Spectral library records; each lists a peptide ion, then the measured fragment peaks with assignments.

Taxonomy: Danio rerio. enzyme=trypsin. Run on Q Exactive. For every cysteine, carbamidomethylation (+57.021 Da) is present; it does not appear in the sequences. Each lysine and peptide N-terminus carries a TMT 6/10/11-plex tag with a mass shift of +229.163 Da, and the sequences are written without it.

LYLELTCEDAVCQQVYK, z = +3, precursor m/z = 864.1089
2457.924:79
1366.676:92 [b9]
962.582:351 [b6]
944.561:81 [b6-H2O]
919.137:71
861.529:502 [b5]
766.470:72 [y4]
748.443:853 [b4]
722.628:67
638.409:418 [y3]
619.404:201 [b3]
539.339:1000 [y2]
506.318:265 [b2]
506.156:63 [int(TCED)]
417.154:96 [int(CQQ)]
405.108:245 [int(CED)]
387.098:69 [int(CED-H2O)]
376.276:482 [y1]
343.255:196 [b1]
289.097:109 [int(CQ)]
262.085:70 [int(TC)]
240.097:57
230.170:370 [cleaved tag]
178.065:99
133.043:112 [imm(C(cam))]
Chance of being right: 99%

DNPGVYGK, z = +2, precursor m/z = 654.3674
1150.612:173
1134.593:70
849.504:196 [y6]
836.398:98
712.381:94 [b5]
684.389:82 [a5]
613.316:181 [b4]
596.361:245 [y3]
473.284:60
459.241:200 [b2]
433.298:245 [y2]
431.244:74 [a2]
419.898:55
376.276:230 [y1]
345.198:339 [b1]
301.208:87
273.212:83
230.170:1000 [cleaved tag]
188.160:67
175.157:60
175.119:264
112.087:54
108.989:47
Chance of being right: 99%

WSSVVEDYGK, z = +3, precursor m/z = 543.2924
1032.521:47 [b7]
840.430:35 [y5]
829.500:37
788.451:125 [b5]
770.533:186
744.407:193
726.399:251
716.415:103
711.388:187 [y4]
689.382:483 [b4]
673.481:161
671.372:125 [b4-H2O]
661.387:233 [a4]
657.378:120
643.378:36
639.372:41
602.446:173
596.361:233 [y3]
594.357:107
590.315:760 [b3]
572.303:178 [b3-H2O]
566.360:93
562.317:202 [a3]
556.331:183
550.340:159
503.282:228 [b2]
489.360:362
485.293:106
473.331:45
467.283:94
463.308:34
459.241:99
457.297:215
433.298:820 [y2]
429.302:52
416.250:174 [b1]
404.223:29
388.256:96 [a1]
376.276:940 [y1]
359.213:38
358.229:218
354.699:37
353.145:39
345.197:32
301.208:259
283.685:33
282.181:44
273.212:46
251.103:111
248.180:38
245.078:36 [int(ED)]
230.170:1000 [cleaved tag]
213.088:46
199.071:27
188.160:51
186.153:53
181.061:36
175.157:46
175.119:132
173.150:101
171.076:91
169.097:332
167.021:26
144.488:25
141.102:170
136.076:735 [imm(Y)]
120.081:177
119.049:40
110.072:233
102.056:141 [imm(E)]
Chance of being right: 99%